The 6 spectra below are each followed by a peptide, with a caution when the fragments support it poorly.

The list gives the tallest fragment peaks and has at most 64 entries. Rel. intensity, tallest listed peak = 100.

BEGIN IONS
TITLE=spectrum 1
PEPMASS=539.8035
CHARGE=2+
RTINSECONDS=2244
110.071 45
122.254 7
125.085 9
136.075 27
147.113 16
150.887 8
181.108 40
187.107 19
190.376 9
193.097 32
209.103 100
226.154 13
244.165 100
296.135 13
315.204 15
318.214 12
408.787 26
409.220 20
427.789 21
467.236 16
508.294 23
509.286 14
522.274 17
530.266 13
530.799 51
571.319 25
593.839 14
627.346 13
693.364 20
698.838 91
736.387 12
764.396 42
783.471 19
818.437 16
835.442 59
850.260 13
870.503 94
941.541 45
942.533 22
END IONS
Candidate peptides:
* HASLVGQAAPK [0.99]
Fragment assignments:
y1 147.113
y2 244.165
y3 315.204
y6 571.319
y8 783.471
y9 870.503
y10 941.541
b2 209.103
b3 296.135
b4 409.220
b7 693.364
b9 835.442
y2-H2O 226.154
a2 181.108
precursor-H2O++ 530.799
immonium H 110.071

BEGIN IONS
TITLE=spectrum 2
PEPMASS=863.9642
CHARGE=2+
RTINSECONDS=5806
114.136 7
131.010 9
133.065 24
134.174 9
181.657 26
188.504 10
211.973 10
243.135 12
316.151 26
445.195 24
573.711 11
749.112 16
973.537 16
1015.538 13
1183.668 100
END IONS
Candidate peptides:
* SDLEVPIAIRPTSETV [0.90]
Fragment assignments:
y9 973.537
y11 1183.668
b3 316.151
b4 445.195
internal LE 243.135

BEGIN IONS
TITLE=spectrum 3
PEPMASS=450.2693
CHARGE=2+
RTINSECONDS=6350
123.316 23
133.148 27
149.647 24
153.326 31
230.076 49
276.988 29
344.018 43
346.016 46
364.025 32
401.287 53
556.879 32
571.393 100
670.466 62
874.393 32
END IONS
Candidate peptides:
* DNVGLLLR [0.80]
Fragment assignments:
y3 401.287
y5 571.393
y6 670.466
b2 230.076

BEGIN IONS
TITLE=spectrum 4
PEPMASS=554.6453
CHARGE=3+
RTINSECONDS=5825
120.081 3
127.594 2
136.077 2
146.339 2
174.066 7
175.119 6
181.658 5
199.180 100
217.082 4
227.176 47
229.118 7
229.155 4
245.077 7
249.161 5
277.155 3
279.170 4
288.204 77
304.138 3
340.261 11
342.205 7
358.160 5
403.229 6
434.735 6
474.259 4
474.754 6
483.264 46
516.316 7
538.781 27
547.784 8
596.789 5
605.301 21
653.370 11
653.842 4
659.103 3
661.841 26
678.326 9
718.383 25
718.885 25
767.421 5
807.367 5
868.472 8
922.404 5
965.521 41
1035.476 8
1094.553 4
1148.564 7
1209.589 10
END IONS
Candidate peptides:
* LLLLDEPTNHLDLR [0.99]
Fragment assignments:
y1 175.119
y2 288.204
y3 403.229
y4 516.316
y5 653.370
y6 767.421
y7 868.472
y7++ 434.735
y8 965.521
y8++ 483.264
y9 1094.553
y9++ 547.784
y10 1209.589
y10++ 605.301
y11++ 661.841
y12++ 718.383
b2 227.176
b3 340.261
y8-H2O++ 474.259
y8-NH3++ 474.754
y9-H2O++ 538.781
y10-NH3++ 596.789
a2 199.180
internal DE-CO 217.082
internal LD 229.118
internal DE 245.077
internal LLD 342.205
internal LDE 358.160
internal PTNHLD 678.326
y12++ M+1 718.885

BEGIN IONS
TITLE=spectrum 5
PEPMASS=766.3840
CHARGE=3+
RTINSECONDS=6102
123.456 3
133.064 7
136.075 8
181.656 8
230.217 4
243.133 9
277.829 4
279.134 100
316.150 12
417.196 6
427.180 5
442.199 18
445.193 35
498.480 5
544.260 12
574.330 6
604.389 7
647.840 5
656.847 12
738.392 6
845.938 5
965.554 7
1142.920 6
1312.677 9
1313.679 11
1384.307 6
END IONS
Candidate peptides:
* SDLEVPIAIRPTSETVM(ox)YPY [0.90]
Fragment assignments:
y2 279.134
y3 442.199
b3 316.150
b4 445.193
b5 544.260
b4-H2O 427.180
a4 417.196
internal LE 243.133
immonium Y 136.075

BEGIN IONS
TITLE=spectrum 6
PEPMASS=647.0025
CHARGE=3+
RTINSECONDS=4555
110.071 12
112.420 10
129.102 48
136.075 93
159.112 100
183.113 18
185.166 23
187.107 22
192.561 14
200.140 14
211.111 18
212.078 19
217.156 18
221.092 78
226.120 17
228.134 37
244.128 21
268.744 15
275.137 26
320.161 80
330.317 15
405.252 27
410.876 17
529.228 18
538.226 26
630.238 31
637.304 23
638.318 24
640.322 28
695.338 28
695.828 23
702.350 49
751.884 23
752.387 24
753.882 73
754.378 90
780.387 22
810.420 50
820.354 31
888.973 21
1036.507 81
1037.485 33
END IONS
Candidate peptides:
* YGVINLDKPANPSSHEVV [0.90]
Fragment assignments:
y2 217.156
y7 754.378
y10 1036.507
y12++ 640.322
y14++ 753.882
y15++ 810.420
b2 221.092
b3 320.161
internal IN-CO 200.140
internal IN 228.134
internal DK 244.128
internal PSSHE 538.226
immonium H 110.071
immonium Y 136.075

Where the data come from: This one is from Arabidopsis thaliana. Protein cleavage by trypsin. The experiment used LTQ Orbitrap as its mass spectrometer.